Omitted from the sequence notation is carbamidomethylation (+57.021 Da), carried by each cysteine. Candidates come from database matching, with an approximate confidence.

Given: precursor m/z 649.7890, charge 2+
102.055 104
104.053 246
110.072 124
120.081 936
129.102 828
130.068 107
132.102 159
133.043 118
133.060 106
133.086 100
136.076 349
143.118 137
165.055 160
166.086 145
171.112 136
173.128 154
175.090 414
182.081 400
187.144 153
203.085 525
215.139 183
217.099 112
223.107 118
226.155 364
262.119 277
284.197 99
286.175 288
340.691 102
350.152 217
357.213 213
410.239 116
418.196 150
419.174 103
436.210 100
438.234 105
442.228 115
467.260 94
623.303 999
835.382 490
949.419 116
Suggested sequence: MAFNPDPKSEY, high, 99%
Elemental formula: C58H83N13O19S; Calculated mass: 1297.5649 Da; Precursor mass error: -1.1 ppm; Share of listed intensity explained: 59%; From protein: Carnitine O-palmitoyltransferase 2, mitochondrial (CPT2, P23786); Position in protein: 135-145; Neutral mass: 1297.563 Da
Peak assignments: 623.30 [y5], 120.08 [imm. F], 203.09 [b2], 835.38 [y7], 175.09 [a2], 182.08 [y1], 226.16 [internal PK], 136.08 [imm. Y], 262.12 [internal FN], 104.05 [imm. M], 350.15 [b3], 418.20 [y7++], 949.42 [y8], 442.23 [internal PKSE], 438.23 [internal PDPK], 102.06 [imm. E]

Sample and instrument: The origin of the sample is Homo sapiens. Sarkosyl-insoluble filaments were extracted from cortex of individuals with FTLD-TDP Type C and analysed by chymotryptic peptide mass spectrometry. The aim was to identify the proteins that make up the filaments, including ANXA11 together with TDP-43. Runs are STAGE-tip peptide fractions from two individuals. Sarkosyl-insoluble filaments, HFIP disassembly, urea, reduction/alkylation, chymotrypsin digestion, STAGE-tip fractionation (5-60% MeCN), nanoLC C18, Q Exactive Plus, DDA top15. Conditions of this sample: material: prefrontal cortex, sarkosyl-insoluble filament extract; clinical group: FTLD-TDP type C; extract: sarkosyl-insoluble, chymotrypsin digest; fraction: 2. Enzyme: chymotrypsin. Spectra were acquired by HCD fragmentation; the instrument was Q Exactive Plus.